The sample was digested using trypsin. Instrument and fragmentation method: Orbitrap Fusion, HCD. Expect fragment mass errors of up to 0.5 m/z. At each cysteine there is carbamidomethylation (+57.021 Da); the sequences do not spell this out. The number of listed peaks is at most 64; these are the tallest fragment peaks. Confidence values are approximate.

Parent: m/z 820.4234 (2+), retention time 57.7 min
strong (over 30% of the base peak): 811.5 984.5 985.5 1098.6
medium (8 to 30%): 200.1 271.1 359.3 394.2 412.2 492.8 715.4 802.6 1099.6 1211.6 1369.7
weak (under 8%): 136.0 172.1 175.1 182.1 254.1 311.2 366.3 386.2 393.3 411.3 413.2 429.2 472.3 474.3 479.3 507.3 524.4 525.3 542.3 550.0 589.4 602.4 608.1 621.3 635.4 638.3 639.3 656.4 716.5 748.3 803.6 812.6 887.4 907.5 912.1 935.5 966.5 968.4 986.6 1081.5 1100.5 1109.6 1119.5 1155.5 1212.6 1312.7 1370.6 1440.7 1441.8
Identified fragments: 175.1 is y1 | 359.3 is y3 | 474.3 is y4 | 602.4 is y5 | 715.4 is y6 | 887.4 is y8 | 984.5 is y9 | 492.8 is y9++ | 1098.6 is y10 | 1211.6 is y11 | 1312.7 is y12 | 1369.7 is y13 | 1440.7 is y14 | 200.1 is b2 | 271.1 is b3 | 429.2 is b5 | 542.3 is b6 | 656.4 is b7 | 966.5 is y9-H2O | 1081.5 is y10-NH3 | 182.1 is b2-H2O | 254.1 is b3-NH3 | 311.2 is b4-NH3 | 411.3 is b5-H2O | 412.2 is b5-NH3 | 524.4 is b6-H2O | 638.3 is b7-H2O | 907.5 is b10-H2O | 172.1 is a2 | 811.5 is precursor-H2O++ | 413.2 is b5-NH3 iso1 | 716.5 is y6 iso1 | 985.5 is y9 iso1 | 1099.6 is y10 iso1 | 1212.6 is y11 iso1 | 1370.6 is y13 iso1 | 1441.8 is y14 iso1
Candidate: QAAGTLNPGDLQDLAR [secure]
Molecular formula: C68H114N22O25
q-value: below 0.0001
Precursor neutral mass: 1638.832 Da
Residues whose order the peaks leave open: Q1-A2, G9-D10, L14-A15